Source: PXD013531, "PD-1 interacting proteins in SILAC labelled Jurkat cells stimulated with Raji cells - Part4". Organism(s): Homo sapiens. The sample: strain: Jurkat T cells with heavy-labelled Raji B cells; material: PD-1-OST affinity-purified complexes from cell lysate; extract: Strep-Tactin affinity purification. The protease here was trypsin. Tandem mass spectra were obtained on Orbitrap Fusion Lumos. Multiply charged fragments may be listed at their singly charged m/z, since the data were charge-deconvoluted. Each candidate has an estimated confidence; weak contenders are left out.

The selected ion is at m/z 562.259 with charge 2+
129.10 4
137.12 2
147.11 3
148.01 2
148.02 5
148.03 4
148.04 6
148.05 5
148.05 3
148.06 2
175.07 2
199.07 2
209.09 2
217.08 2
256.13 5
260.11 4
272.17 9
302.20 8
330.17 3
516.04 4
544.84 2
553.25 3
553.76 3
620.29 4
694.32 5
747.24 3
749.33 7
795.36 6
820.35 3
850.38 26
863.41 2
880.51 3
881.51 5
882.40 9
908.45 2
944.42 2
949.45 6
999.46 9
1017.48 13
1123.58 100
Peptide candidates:
1. SSVTETEADGK, almost certain
Mods: none
Monoisotopic mass: 1122.5041 Da
Share of listed intensity explained: 21%
Backbone bonds with an ion: 5 of 10
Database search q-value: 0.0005
Observed mass: 1122.503 Da
Residues whose order the peaks leave open: T6-G10
Fragment ions:
850.38: y8
749.33: y7
949.45: y9
256.13: b3-H2O
620.29: y6
129.10: y1-H2O
147.11: y1
553.25: precursor-H2O^2+
175.07: b2